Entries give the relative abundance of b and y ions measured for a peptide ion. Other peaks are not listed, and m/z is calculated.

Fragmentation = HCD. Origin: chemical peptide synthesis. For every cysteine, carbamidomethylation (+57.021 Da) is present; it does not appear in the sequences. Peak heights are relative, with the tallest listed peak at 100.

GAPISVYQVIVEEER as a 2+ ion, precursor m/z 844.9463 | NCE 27
129.066 ... 0.8 "b2+"
175.119 ... 4.5 "y1+"
226.119 ... 31.0 "b3+"
304.162 ... 6.6 "y2+"
339.203 ... 11.2 "b4+"
426.235 ... 9.7 "b5+"
433.204 ... 8.1 "y3+"
525.303 ... 11.3 "b6+"
562.247 ... 19.7 "y4+"
582.798 ... 1.4 "y9++"
632.333 ... 0.3 "y10++"
661.315 ... 25.3 "y5+"
675.849 ... 0.4 "y11++"
688.366 ... 10.5 "b7+"
732.391 ... 1.1 "y12++"
774.399 ... 37.8 "y6+"
780.917 ... 95.6 "y13++"
816.425 ... 5.1 "b8+"
816.436 ... 5.1 "y14++"
873.468 ... 31.0 "y7+"
915.493 ... 5.9 "b9+"
1001.526 ... 38.6 "y8+"
1028.578 ... 3.1 "b10+"
1127.646 ... 1.7 "b11+"
1164.589 ... 100.0 "y9+"
1256.688 ... 0.5 "b12+"
1263.658 ... 26.8 "y10+"
1350.690 ... 68.1 "y11+"
1463.774 ... 7.0 "y12+"
1560.827 ... 1.5 "y13+"

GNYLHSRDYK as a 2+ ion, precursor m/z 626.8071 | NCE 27
147.113 ... 20.1 "y1+"
172.072 ... 14.0 "b2+"
310.176 ... 98.1 "y2+"
335.135 ... 45.0 "b3+"
403.201 ... 13.6 "y6++"
448.219 ... 5.2 "b4+"
459.743 ... 17.5 "y7++"
472.223 ... 12.9 "b8++"
541.275 ... 21.9 "y8++"
553.754 ... 18.6 "b9++"
581.304 ... 4.2 "y4+"
585.278 ... 13.9 "b5+"
668.336 ... 29.2 "y5+"
672.310 ... 4.7 "b6+"
805.395 ... 63.8 "y6+"
918.479 ... 18.9 "y7+"
943.438 ... 100.0 "b8+"
1106.501 ... 13.7 "b9+"

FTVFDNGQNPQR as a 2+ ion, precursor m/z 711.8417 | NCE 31
175.119 ... 20.0 "y1+"
249.123 ... 30.9 "b2+"
303.178 ... 5.1 "y2+"
348.192 ... 4.7 "b3+"
400.230 ... 40.1 "y3+"
514.273 ... 18.7 "y4+"
538.249 ... 2.1 "y9++"
642.332 ... 9.6 "y5+"
699.353 ... 28.2 "y6+"
813.396 ... 51.5 "y7+"
928.423 ... 65.3 "y8+"
1075.492 ... 100.0 "y9+"
1174.560 ... 35.9 "y10+"
1275.608 ... 5.9 "y11+"

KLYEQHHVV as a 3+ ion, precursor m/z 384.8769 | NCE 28
118.086 ... 100.0 "y1+"
354.214 ... 24.3 "y3+"
456.222 ... 20.3 "y7++"
468.738 ... 35.4 "b7++"
512.764 ... 27.9 "y8++"
534.292 ... 17.4 "b4+"
748.374 ... 28.7 "y6+"
799.410 ... 35.0 "b6+"
911.437 ... 22.3 "y7+"

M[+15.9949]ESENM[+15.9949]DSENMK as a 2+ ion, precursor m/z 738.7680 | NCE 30
277.085 ... 100.0 "b2+"
278.153 ... 14.6 "y2+"
364.117 ... 16.9 "b3+"
392.196 ... 23.3 "y3+"
608.271 ... 51.1 "y5+"
870.333 ... 17.1 "y7+"
984.376 ... 67.9 "y8+"
1200.451 ... 94.2 "y10+"